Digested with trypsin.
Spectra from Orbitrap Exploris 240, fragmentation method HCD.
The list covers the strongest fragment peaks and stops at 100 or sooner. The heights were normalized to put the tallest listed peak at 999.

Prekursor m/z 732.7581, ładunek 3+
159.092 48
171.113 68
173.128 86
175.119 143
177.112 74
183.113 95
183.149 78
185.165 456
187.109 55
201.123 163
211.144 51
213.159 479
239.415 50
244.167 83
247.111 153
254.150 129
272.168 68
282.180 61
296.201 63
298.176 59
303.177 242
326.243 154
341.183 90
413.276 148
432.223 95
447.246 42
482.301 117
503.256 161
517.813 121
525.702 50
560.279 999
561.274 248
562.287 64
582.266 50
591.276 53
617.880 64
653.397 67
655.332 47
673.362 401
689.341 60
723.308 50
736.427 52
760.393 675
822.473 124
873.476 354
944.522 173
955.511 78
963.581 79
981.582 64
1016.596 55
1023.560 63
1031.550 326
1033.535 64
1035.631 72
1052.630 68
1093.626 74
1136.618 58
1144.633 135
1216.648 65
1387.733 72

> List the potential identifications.
VLLSPLSVATALSALSLGAEQR 99%

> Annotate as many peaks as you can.
  175.119 y(1)
  303.177 y(2)
  432.223 y(3)
  503.256 y(4)
  560.279 y(5)
  673.362 y(6)
  760.393 y(7)
  873.476 y(8)
  944.522 y(9)
  1031.550 y(10)
  1144.633 y(11)
  213.159 b(2)
  326.243 b(3)
  413.276 b(4)
  1052.630 b(11)
  963.581 b(10)-H2O
  185.165 a(2)
  171.113 internal VA
  173.128 internal LS-CO
  183.113 internal LS-H2O
  183.149 internal PL-CO
  187.109 internal SV
  201.123 internal LS
  211.144 internal PL
  298.176 internal LSP

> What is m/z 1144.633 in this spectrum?
That peak, m/z 1144.633, is y(11): the last 11 residues (LSALSLGAEQR), charge 1+.

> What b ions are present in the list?
b2, b3, b4 and b11.

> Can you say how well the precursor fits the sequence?
The m/z should be 732.7581 in theory, so the error is 0.0 ppm.

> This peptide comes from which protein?
Pigment epithelium-derived factor (SERPINF1, Q95121, Bos taurus), residues 76 to 97.